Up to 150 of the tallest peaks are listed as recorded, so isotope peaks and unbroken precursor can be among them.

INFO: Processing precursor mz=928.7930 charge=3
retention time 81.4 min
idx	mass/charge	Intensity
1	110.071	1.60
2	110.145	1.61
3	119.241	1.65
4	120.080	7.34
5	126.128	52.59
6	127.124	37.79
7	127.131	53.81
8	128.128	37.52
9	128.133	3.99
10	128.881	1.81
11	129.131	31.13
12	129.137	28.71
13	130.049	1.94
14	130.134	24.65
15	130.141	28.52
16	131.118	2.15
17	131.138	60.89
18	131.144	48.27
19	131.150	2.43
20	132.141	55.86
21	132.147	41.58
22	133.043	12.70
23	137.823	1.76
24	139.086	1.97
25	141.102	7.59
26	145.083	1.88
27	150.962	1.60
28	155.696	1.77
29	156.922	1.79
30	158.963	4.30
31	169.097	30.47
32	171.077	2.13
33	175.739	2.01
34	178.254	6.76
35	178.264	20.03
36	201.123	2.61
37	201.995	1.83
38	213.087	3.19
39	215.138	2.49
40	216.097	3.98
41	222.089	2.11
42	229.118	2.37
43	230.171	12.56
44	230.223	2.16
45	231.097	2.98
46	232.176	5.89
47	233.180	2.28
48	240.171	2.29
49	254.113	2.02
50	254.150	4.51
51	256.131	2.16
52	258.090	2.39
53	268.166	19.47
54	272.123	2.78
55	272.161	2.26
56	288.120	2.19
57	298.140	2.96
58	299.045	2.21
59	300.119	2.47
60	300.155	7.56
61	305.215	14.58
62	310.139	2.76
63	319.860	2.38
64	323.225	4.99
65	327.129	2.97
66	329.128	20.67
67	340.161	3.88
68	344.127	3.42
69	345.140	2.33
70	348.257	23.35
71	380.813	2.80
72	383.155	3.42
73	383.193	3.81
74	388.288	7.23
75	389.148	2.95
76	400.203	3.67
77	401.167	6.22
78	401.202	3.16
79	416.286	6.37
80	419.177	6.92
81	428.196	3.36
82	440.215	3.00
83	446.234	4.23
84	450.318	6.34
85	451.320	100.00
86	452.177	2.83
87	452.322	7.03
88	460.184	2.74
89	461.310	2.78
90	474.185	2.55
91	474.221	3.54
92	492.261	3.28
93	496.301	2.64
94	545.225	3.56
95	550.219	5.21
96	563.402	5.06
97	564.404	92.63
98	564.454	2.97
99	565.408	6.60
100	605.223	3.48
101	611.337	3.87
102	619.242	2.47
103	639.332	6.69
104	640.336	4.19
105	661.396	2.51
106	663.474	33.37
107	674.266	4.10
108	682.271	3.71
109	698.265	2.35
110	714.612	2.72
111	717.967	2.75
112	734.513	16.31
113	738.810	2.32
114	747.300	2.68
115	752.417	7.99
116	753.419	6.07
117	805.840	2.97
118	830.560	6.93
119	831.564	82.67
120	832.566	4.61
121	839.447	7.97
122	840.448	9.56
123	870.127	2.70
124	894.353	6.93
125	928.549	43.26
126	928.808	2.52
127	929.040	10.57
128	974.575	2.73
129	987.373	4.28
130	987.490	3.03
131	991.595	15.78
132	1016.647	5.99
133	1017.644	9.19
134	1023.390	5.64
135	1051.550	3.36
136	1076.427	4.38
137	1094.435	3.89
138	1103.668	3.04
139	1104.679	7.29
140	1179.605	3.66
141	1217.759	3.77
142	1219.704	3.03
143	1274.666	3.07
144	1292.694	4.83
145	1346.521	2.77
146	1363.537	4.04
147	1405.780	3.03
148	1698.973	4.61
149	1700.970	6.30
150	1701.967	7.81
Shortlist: {"TSTEMSQEEAEGTLADLC(+57.02)PAVLK(+304.21)": "99%"}
Molecular formula: C110[13C]7H195N27[15N]2O44S2; Calculated monoisotopic mass: 2783.3530 Da; Precursor error: +1.5 ppm; Matched intensity: 73%; Bond coverage: 13 of 22; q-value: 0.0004; Protein match: Titin (Ttn, A2ASS6)
Explained peaks: 451.320 [y1]; 564.404 [y2]; 663.474 [y3]; 734.513 [y4]; 831.564 [y5]; 416.286 [y5^2]; 991.595 [y6]; 496.301 [y6^2]; 1104.679 [y7]; 1219.704 [y8]; 419.177 [b4]; 550.219 [b5]; 894.353 [b8]; 1023.390 [b9]; 1094.435 [b10]; 974.575 [y6-NH3]; 171.077 [b2-H2O]; 272.123 [b3-H2O]; 401.167 [b4-H2O]; 619.242 [b6-H2O]; 747.300 [b7-H2O]; 1076.427 [b10-H2O]; 1363.537 [b13-H2O]; 141.102 [int. PA-CO]; 169.097 [int. PA]; 201.123 [int. DL-CO]; 213.087 [int. TE-H2O]; 215.138 [int. TL]; 216.097 [int. SQ]; 229.118 [int. DL]; 231.097 [int. TE]; 254.150 [int. GTL-H2O]; 258.090 [int. C(+57.02)P]; 268.166 [int. PAV]; 272.161 [int. GTL]; 288.120 [int. EGT]; 300.155 [int. LAD]; 327.129 [int. SQE-H2O]; 329.128 [int. C(+57.02)PA]; 345.140 [int. SQE]; 389.148 [int. DLC(+57.02)]; 401.202 [int. EGTL]; 428.196 [int. C(+57.02)PAV]; 460.184 [int. ADLC(+57.02)]; 474.185 [int. SQEE]; 133.043 [imm C(cam)]; 305.215 [intact tag]; 126.128 [reporter ion]; 127.124 [reporter ion]; 127.131 [reporter ion]; 128.128 [reporter ion]; 128.133 [reporter ion]; 129.131 [reporter ion]; 129.137 [reporter ion]; 130.134 [reporter ion]; 130.141 [reporter ion]; 131.138 [reporter ion]; 131.144 [reporter ion]; 131.150 [reporter ion]; 132.141 [reporter ion]; 132.147 [reporter ion]; 452.322 [y1+i]; 565.408 [y2+i]; 832.566 [y5+i]

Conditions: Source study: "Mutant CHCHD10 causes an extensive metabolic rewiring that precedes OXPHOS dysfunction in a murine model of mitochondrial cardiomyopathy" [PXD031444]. Sampled organism(s): Mus musculus. Sample conditions: material: heart. The protease used was trypsin. Fragmentation by HCD; spectra measured on Orbitrap Fusion Lumos.